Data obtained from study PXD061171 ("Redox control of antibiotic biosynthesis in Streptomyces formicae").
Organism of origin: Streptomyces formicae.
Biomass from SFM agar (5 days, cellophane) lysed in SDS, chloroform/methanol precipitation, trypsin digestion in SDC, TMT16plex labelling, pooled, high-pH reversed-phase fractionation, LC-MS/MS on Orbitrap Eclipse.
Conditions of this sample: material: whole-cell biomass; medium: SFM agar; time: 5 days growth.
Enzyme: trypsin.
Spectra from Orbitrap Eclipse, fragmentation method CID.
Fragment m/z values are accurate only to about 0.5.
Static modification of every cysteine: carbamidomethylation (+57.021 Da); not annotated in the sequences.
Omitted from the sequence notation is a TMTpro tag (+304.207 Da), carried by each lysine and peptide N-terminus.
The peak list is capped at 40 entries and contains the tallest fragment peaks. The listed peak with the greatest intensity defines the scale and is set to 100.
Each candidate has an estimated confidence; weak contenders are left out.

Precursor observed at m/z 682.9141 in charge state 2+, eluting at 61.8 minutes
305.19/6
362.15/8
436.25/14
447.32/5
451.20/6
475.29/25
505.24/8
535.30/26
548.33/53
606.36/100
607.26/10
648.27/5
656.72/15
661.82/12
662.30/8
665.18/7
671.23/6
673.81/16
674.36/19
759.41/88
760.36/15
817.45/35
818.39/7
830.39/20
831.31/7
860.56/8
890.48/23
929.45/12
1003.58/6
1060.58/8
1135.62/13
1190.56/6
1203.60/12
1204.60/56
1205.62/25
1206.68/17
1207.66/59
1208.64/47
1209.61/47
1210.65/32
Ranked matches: {"GLMPNPK": "99%"}
Modifications: only the fixed ones; Chemical formula: C49[13C]14H107N11[15N]4O15S; Intensity explained: 45%; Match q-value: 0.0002; Protein: Large ribosomal subunit protein uL1 (rplA, A0A291QDL4); Location: 134-140
Labelled peaks: 606.36 (b3), 759.41 (y4), 548.33 (y2), 817.45 (b5), 475.29 (b2), 890.48 (y5), 673.81 (prec-H2O++), 760.36 (y4 iso1), 607.26 (b3 iso1), 362.15 (b1), 662.30 (y3), 818.39 (b5 iso1), 451.20 (y1), 1003.58 (y6), 447.32 (a2)